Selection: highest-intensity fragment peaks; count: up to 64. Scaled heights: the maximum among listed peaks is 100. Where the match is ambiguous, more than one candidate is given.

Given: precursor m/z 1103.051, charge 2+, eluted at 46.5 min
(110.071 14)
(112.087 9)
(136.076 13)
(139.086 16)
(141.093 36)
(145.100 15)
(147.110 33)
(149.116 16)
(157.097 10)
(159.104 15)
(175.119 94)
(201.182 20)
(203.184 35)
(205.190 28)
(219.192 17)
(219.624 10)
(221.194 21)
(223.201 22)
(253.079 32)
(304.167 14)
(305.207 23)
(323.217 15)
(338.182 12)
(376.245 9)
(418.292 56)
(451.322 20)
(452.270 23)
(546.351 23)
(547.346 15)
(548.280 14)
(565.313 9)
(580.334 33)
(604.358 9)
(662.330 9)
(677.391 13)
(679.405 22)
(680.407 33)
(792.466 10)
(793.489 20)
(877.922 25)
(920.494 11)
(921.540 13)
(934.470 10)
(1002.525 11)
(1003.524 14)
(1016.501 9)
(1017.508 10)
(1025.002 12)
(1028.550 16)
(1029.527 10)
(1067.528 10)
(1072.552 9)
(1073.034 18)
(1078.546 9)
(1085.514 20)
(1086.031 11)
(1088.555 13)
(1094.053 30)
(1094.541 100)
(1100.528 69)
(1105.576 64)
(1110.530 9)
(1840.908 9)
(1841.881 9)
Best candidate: [iTRAQ8plex]-LQMAQSDANQINNLYR, carrying a sodium ion in place of a proton (+21.982 Da) at an undetermined site
Confidence: probable
Neutral mass: 2204.087 Da
Labelled peaks: immonium R-NH3 112.087, immonium Y 136.076, y1 175.119, y2 338.182, b1 418.292, b2 546.351, y4-NH3 548.280, y4 565.313, y5-NH3 662.330, b3 677.391, y7 920.494, y8-NH3 1017.508, y9-NH3 1088.555, precursor-H2O²⁺ 1094.053, precursor-NH3²⁺ 1094.541, b7 1100.528, y9 1105.576

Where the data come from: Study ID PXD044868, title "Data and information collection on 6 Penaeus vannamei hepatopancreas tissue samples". Source organism: Penaeus vannamei. Sample details: material: hepatopancreas; treatment: white spot syndrome virus infection; time: 12 h post infection. Proteins were subjected to digestion with trypsin. The experiment used Q Exactive HF as its mass spectrometer.